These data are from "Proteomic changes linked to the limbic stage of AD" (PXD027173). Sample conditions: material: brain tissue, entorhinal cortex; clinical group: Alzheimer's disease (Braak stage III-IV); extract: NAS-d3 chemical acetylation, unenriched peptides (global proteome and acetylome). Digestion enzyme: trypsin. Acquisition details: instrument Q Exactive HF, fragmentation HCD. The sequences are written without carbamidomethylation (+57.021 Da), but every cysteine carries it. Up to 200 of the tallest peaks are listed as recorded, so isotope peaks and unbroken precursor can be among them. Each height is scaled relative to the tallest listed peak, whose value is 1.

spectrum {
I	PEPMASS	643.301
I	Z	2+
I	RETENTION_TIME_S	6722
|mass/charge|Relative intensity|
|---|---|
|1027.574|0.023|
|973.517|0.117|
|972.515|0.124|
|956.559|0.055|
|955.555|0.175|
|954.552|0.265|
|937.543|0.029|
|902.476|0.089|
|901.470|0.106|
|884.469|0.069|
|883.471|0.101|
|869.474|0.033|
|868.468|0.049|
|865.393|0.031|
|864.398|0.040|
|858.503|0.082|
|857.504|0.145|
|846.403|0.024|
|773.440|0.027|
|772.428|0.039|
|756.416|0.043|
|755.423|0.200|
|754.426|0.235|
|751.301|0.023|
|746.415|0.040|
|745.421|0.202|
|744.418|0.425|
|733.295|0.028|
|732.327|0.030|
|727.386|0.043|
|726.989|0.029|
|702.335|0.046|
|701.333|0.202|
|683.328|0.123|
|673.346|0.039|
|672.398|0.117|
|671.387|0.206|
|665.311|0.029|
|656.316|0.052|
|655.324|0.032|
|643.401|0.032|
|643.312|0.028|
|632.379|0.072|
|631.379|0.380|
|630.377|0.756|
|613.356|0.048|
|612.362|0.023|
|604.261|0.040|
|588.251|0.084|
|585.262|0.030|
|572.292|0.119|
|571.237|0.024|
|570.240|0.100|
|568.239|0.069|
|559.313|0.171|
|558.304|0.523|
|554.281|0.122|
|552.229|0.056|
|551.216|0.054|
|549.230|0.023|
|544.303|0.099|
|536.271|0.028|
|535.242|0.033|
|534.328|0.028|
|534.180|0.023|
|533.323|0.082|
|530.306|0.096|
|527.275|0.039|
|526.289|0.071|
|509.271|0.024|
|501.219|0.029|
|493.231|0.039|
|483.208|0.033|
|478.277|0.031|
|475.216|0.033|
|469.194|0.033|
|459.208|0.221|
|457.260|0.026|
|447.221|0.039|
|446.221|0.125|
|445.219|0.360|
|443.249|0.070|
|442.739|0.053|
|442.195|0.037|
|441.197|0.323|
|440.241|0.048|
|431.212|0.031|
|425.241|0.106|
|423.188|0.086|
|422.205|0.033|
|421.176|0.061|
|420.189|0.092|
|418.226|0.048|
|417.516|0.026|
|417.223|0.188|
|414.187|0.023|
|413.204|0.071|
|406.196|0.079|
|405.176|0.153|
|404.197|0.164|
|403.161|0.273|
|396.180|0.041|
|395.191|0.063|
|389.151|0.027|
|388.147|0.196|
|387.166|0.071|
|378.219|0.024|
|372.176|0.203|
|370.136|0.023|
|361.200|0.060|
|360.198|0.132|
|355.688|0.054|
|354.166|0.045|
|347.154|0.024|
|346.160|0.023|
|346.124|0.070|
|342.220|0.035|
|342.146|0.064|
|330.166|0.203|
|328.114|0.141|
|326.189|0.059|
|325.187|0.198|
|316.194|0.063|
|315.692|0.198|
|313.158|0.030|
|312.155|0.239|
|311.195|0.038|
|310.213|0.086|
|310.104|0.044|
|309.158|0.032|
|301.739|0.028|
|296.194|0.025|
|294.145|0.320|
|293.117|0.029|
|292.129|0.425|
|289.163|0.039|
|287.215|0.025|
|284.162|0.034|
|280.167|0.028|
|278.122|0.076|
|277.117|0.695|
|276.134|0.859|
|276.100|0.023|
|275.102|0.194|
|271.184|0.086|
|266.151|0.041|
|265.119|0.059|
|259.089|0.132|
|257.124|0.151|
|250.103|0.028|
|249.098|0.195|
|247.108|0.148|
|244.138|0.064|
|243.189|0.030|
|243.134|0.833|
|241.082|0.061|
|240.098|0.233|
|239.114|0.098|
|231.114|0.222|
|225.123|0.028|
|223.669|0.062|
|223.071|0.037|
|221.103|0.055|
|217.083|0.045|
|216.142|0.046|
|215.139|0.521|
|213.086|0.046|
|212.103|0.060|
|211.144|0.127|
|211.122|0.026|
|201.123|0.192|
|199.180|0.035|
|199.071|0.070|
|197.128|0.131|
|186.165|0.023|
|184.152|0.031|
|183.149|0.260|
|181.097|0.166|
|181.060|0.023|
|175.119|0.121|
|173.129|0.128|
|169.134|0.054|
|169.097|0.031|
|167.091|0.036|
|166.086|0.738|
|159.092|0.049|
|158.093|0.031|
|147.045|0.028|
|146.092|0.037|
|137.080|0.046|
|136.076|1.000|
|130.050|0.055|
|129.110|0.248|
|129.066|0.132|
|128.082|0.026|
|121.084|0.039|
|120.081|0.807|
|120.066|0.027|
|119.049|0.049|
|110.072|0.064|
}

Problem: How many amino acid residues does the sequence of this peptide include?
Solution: 10 amino acid residues.

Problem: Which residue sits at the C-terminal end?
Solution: Phenylalanine, F.

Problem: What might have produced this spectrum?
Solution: LEESLEYQQF
Est. probability: 99%

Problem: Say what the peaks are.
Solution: 120.081 is immonium F | 121.084 is immonium F M+1 | 136.076 is immonium Y | 137.080 is immonium Y M+1 | 166.086 is y1 | 167.091 is y1 M+1 | 215.139 is a2 | 216.142 is a2 M+1 | 225.123 is b2-H2O | 243.134 is b2 | 244.138 is b2 M+1 | 276.134 is y2-H2O | 277.117 is y2-NH3 | 278.122 is y2-NH3 M+1 | 294.145 is y2 | 312.155 is internal ESL-H2O | 313.158 is internal ESL-H2O M+1 | 328.114 is internal EES-H2O | 330.166 is internal ESL | 346.124 is internal EES | 354.166 is b3-H2O | 372.176 is b3 | 405.176 is y3-NH3 | 406.196 is internal LEY | 420.189 is internal YQQ | 422.205 is y3 | 431.212 is a4 | 441.197 is b4-H2O | 459.208 is b4 | 493.231 is internal SLEY | 549.230 is internal EYQQ | 554.281 is b5-H2O | 568.239 is y4-NH3 | 572.292 is b5 | 585.262 is y4 | 683.328 is b6-H2O | 701.333 is b6 | 702.335 is b6 M+1 | 864.398 is b7

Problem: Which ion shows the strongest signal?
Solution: You are looking at immonium Y at m/z 136.076, which corresponds to the immonium ion of tyrosine.

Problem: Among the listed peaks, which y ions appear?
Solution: y1, y2, y3 and y4.